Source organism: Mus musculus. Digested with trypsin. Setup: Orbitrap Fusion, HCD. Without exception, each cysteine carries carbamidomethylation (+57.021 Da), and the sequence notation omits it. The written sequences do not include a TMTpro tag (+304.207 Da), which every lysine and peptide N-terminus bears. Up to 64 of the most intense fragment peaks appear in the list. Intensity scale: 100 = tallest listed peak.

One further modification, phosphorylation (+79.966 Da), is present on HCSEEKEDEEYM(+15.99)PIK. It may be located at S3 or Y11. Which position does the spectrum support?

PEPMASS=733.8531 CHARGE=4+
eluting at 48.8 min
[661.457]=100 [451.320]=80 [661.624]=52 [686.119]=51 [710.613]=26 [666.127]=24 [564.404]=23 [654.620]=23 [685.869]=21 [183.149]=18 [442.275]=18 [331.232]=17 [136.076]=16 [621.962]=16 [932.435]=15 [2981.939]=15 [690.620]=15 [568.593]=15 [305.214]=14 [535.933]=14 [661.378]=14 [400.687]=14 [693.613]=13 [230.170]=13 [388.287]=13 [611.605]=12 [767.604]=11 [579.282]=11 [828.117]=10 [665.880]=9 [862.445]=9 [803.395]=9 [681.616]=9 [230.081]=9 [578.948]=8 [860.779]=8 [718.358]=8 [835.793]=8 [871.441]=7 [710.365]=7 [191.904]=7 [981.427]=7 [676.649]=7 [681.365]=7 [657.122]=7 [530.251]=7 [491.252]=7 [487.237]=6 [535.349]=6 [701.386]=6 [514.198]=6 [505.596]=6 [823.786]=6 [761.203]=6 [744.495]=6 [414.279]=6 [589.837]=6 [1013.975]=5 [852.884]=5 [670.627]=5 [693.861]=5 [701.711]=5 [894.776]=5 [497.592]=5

The location is S3: HCS(+79.97)EEKEDEEYM(+15.99)PIK. The ions b8(3+) at 568.593, b9(3+) at 611.605 and b10(3+) at 654.620 fit S3 and not Y11.

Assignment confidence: 99%
Fragment ions:
imm. Y 136.08
intact tag 305.21
y3(2+) 331.23
b4-98(2+) 400.69
a1 414.28
b1 442.28
y1 451.32
b6(3+) 487.24
b5(2+) 514.20
b7(3+) 530.25
y2 564.40
b8(3+) 568.59
b9(3+) 611.61
b10(3+) 654.62
y3 661.46
b6-98(2+) 681.37
y4-64 744.50
b8-98(2+) 803.40
b10-98(2+) 932.44
b10(2+) 981.43
b11-98(2+) 1013.98